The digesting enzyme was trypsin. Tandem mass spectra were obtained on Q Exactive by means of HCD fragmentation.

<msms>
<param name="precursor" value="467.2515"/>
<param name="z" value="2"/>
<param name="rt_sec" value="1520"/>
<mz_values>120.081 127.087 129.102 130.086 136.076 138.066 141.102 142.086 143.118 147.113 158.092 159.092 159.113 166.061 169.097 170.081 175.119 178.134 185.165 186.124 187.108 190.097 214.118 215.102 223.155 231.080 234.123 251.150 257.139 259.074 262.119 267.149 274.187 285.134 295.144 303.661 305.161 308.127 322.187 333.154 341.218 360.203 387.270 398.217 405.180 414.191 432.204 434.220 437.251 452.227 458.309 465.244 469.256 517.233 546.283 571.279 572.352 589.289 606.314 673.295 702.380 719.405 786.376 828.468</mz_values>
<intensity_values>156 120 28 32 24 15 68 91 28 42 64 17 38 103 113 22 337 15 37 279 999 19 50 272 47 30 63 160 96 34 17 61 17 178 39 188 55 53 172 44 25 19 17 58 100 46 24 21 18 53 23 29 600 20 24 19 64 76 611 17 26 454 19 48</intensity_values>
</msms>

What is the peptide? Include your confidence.
DVIHFFR (near certain)

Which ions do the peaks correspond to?
120.081 (F immonium), 158.092 (y1-NH3+), 175.119 (y1+), 187.108 (a2+), 215.102 (b2+), 223.155 (int. IH-CO), 251.150 (int. IH), 257.139 (int. HF-CO), 285.134 (int. HF), 295.144 (y4-NH3++), 303.661 (y4++), 305.161 (y2-NH3+), 322.187 (y2+), 360.203 (y5++), 398.217 (int. IHF), 432.204 (int. HFF), 437.251 (a4+), 452.227 (y3-NH3+), 465.244 (b4+), 469.256 (y3+), 589.289 (y4-NH3+), 606.314 (y4+), 719.405 (y5+)

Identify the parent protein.
Double-strand break repair protein MRE11 (Mre11, Q61216), residues 394 to 400.

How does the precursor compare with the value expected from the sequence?
+1.7 ppm, based on a calculated m/z of 467.2507.

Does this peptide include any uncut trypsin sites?
None present.

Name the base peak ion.
The peak at m/z 187.108 is the ion a2+, which here means the first 2 residues (DV), charge 1+, minus CO.